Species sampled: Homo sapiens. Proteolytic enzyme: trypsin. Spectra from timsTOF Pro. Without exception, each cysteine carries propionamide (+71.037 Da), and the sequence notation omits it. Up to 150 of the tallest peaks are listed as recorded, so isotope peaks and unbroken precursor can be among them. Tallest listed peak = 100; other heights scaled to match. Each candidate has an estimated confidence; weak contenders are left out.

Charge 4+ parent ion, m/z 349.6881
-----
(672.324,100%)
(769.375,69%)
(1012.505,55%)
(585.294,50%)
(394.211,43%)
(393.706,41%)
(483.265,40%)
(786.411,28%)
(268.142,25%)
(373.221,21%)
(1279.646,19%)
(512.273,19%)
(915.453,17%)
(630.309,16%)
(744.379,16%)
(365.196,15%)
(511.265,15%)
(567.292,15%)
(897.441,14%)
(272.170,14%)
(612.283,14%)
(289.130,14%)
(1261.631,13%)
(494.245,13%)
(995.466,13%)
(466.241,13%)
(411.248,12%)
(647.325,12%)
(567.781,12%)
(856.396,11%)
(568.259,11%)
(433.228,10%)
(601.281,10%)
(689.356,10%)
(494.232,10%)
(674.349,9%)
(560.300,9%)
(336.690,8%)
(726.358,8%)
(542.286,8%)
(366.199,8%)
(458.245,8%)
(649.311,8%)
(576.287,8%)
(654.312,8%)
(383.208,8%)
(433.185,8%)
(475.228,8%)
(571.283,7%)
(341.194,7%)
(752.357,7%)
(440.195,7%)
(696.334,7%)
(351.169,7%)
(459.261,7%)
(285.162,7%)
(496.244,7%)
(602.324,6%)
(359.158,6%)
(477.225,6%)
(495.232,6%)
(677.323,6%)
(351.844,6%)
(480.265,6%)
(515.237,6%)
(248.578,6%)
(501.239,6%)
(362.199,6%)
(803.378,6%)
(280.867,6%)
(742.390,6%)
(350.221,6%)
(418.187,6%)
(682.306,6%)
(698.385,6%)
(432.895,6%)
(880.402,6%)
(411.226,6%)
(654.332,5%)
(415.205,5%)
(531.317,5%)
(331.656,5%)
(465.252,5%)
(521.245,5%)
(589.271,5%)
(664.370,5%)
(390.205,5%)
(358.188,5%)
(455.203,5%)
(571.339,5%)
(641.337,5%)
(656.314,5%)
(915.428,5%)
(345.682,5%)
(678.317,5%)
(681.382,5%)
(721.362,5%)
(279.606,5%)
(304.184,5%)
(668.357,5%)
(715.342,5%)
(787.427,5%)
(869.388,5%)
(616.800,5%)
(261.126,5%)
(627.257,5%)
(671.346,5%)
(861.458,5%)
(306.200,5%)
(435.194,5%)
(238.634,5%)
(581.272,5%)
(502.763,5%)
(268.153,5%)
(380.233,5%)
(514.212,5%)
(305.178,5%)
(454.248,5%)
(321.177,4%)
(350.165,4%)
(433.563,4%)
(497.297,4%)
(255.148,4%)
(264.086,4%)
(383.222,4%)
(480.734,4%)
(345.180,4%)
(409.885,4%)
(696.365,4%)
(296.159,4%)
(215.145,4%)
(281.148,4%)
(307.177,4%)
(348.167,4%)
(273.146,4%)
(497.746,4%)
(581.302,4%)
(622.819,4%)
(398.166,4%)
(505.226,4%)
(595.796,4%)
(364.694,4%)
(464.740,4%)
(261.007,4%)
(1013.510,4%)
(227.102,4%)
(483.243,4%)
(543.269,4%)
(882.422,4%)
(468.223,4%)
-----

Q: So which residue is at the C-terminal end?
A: R, arginine.

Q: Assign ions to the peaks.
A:
m/z 272.170: y2+
m/z 602.324: y4+
m/z 689.356: y5+
m/z 345.180: y5++
m/z 786.411: y6+
m/z 393.706: y6++
m/z 915.453: y7+
m/z 1012.505: y8+
m/z 390.205: y9+++
m/z 432.895: y10+++
m/z 255.148: y2-NH3+
m/z 411.248: y3-NH3+
m/z 585.294: y4-NH3+
m/z 671.346: y5-H2O+
m/z 672.324: y5-NH3+
m/z 769.375: y6-NH3+
m/z 897.441: y7-H2O+
m/z 497.746: y8-H2O++
m/z 1279.646: y10-NH3+
m/z 345.682: b6-NH3++
m/z 365.196: internal RPE-H2O
m/z 383.208: internal RPE
m/z 418.187: internal SCR
m/z 511.265: internal QRPE
m/z 366.199: internal RPE-H2O 13C
m/z 1013.510: y8+ 13C

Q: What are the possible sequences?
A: VQRPEPSCRPR
Confidence in the match: confident

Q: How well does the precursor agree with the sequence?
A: Error in ppm: +2.3 (calculated m/z 349.6873).

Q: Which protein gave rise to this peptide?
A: Microtubule-associated protein 6 (MAP6, Q96JE9), residues 130 to 140.

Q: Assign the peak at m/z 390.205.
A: m/z 390.205 represents y9+++, namely the last 9 residues (RPEPSCRPR), charge 3+.

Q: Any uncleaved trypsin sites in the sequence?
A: None.